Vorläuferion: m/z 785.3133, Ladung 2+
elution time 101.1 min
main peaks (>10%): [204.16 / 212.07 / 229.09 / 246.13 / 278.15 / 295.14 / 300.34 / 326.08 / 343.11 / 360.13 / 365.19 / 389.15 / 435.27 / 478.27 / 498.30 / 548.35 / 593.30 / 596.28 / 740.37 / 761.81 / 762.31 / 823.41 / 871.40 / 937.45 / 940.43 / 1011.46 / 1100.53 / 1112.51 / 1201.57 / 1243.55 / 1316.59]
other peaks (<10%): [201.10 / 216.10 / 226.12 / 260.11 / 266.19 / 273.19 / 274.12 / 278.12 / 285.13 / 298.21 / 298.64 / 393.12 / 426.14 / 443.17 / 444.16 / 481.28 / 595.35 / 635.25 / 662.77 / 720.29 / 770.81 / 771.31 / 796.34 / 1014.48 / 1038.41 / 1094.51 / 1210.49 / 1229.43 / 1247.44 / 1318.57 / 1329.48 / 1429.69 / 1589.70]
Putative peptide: NNMTAS[+79.9663]MFDLSMK
Match probability: 99%
Mods: phosphorylation on S6
Molecular formula: C61H101N16O24PS3
Monoisotopic mass: 1568.6074 Da
Error: +2.9 ppm
Intensity explained: 49%
Cleavages seen: 9 of 12
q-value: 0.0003
Residues whose order the peaks leave open: T4-A5, M12-K13
Ions assigned:
- a2, 201.10
- b2-NH3, 212.07
- b2, 229.09
- y2, 278.15
- b3-NH3, 343.11
- b3, 360.13
- y3, 365.19
- b4-H2O, 443.17
- b4-NH3, 444.16
- y4, 478.27
- y5, 593.30
- y6, 740.37
- y7, 871.40
- y8-H3PO4, 940.43
- y9-H3PO4, 1011.46
- y8, 1038.41
- y10-H3PO4, 1112.51
- y10, 1210.49
- y11-H3PO4, 1243.55

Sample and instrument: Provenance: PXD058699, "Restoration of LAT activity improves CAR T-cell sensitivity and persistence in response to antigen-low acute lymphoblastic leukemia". Species: Homo sapiens. Recorded for this sample: strain: Jurkat (CD22BBz CAR clone) co-incubated with NALM6; material: cells; time: 15 min co-incubation; extract: phosphopeptides (TiO2 and Fe-NTA enrichment); fraction: high pH fraction 6. Digestion of the proteins employed trypsin. Instrument used: Q Exactive HF-X. Fragmentation used: HCD.